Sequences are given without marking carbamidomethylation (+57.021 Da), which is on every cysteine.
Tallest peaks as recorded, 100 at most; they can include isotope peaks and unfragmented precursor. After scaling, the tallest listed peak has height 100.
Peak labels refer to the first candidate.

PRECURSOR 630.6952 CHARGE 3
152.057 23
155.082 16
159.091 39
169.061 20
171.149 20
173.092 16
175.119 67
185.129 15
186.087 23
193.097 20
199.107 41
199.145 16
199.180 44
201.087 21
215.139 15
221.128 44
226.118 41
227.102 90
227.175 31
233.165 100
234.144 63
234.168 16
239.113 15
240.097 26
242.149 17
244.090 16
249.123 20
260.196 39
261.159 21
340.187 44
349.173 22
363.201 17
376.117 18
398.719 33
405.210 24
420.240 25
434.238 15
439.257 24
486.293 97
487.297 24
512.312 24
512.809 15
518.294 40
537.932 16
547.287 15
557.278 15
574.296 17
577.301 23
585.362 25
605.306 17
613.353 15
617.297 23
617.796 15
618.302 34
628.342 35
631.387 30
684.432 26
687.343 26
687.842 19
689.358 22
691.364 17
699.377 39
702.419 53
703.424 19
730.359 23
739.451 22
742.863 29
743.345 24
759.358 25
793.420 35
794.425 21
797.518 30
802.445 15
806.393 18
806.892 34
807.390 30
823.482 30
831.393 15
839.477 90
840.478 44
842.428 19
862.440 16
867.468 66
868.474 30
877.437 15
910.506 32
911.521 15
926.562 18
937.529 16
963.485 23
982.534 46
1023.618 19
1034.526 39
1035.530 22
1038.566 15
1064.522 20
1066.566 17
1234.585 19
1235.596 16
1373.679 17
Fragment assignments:
260.20: y2
398.72: b7^2
434.24: b8^2
486.29: y4
487.30: y4 isotope
512.31: y9^2
512.81: y9^2 isotope
547.29: b10^2
585.36: y5
628.34: b5
684.43: y6
699.38: b6
797.52: y7
867.47: b8
868.47: b8 isotope
926.56: y8
1023.62: y9
First choice: KRDLDAPAPEIVVPELK
Estimated confidence: 99%
Close rivals: none close
Formula: C85H144N22O26; Precursor error: +0.8 ppm; Share of listed intensity explained: 19%; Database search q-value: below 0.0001; Source protein: Uncharacterized protein (SPO0355, Q5LXD5); Residues: 149-165; Species: Ruegeria pomeroyi; Measured neutral mass: 1889.064 Da
Probably co-isolated: FIQQGYDQAHAILTER, 3+, precursor 630.65. Ions: y1 175.12, b2 261.16, y3 405.21, y4 518.29, b5 574.30, y6 702.42, y7 839.48, y9 1038.57, y12 1373.68

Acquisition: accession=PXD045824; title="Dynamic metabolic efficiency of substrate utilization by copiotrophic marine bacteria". The study covers Alteromonas macleodii and Ruegeria pomeroyi DSS-3. Sample conditions: strain: DSS-3; material: cells; medium: glucose + acetate. Cleaved with trypsin. Instrument | Orbitrap Fusion.